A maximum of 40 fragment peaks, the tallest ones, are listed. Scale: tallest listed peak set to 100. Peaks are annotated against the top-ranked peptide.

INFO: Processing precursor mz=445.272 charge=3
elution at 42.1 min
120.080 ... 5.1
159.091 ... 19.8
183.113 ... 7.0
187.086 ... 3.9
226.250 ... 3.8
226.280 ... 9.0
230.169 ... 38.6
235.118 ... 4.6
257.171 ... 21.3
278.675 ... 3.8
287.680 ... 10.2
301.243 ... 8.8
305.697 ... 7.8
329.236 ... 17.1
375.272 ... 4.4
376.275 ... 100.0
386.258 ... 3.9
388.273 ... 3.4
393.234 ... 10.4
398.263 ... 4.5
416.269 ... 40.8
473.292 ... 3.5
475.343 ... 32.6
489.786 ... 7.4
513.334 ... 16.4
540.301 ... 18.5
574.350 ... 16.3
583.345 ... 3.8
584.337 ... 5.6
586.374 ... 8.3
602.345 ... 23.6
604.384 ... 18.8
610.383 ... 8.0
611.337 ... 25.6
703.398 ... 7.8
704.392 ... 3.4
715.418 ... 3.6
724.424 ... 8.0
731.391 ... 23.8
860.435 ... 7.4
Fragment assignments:
m/z 376.275: y1+
m/z 513.334: y2+
m/z 257.171: y2++
m/z 610.383: y3+
m/z 305.697: y3++
m/z 393.234: b1+
m/z 540.301: b2+
m/z 611.337: b3+
m/z 724.424: b4+
m/z 583.345: a3+
m/z 120.080: immonium F
m/z 230.169: intact tag
Proposed peptide: (tmt)-YFALPHK(tmt) [99%]
Elemental formula: C60[13C]8H102N12[15N]2O13 | Calculated mass: 1332.7960 Da | Explained intensity: 46% | Bond coverage: 6 of 6 | Protein: Terminal uridylyltransferase 7 (TUT7, Q5VYS8) | Residues: 628-634 | Neutral mass: 1332.794 Da | Order not fixed by the main ion series: none

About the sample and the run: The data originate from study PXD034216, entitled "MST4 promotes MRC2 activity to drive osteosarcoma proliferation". Source organism: Homo sapiens. Experimental condition: strain: SaOS-2; material: osteosarcoma cells; tmt mix: MST4 overexpression and empty vector control, three replicates each. The peptides come from proteins digested with trypsin. The measurements used Orbitrap Fusion as the mass spectrometer and HCD for fragmentation.